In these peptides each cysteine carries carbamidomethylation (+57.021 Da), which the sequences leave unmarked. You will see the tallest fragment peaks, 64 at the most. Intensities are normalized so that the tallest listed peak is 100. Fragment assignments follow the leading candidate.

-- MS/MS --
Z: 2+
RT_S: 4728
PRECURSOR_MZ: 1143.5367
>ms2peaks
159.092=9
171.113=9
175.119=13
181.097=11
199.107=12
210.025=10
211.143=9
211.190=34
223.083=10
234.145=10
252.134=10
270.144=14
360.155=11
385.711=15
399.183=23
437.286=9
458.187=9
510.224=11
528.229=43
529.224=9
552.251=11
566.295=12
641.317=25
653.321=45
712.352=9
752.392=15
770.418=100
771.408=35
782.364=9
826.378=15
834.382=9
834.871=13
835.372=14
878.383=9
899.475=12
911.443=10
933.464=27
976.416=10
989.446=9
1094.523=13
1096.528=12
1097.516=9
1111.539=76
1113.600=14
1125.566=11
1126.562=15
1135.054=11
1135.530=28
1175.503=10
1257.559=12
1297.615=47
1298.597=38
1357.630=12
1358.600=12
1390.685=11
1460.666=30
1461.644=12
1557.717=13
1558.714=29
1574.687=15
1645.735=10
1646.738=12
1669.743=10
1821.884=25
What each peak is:
ion	m/z
y_2	234.145
y_5	566.295
y_6	653.321
y_7	752.392
y_8	899.475
y_10	1111.539
y_12	1297.615
y_13	1460.666
y_14	1574.687
y_15	1645.735
b_2	199.107
b_3	270.144
b_4	399.183
b_5	528.229
b_6	641.317
b_7	712.352
b_8	826.378
b_9	989.446
b_11	1175.503
y_10-17	1094.523
b_2-18	181.097
b_3-18	252.134
b_5-18	510.224
a_2	171.113
internal PDF	360.155
y_15 iso1	1646.738
Leading candidate: PTAEELANYGEPDFVSFNASK - 99%
Mods: none
Formula: C102H148N24O36
Calculated mass: 2285.0488 Da
Mass error: +4.4 ppm
Intensity explained: 44%
Backbone bonds with an ion: 14 of 20
Observed mass: 2285.059 Da
Residues the ladder does not order: P1-T2, G10-E11, P12-D13, F17-A19, S20-K21

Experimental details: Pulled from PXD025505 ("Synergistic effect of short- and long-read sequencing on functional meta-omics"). The sample: organism: human gut metagenome; material: feces; clinical group: healthy; extract: protein fraction from sequential DNA/RNA/protein extraction, in-gel tryptic digest. The proteins were cleaved with trypsin. The experiment used Q Exactive HF as its mass spectrometer.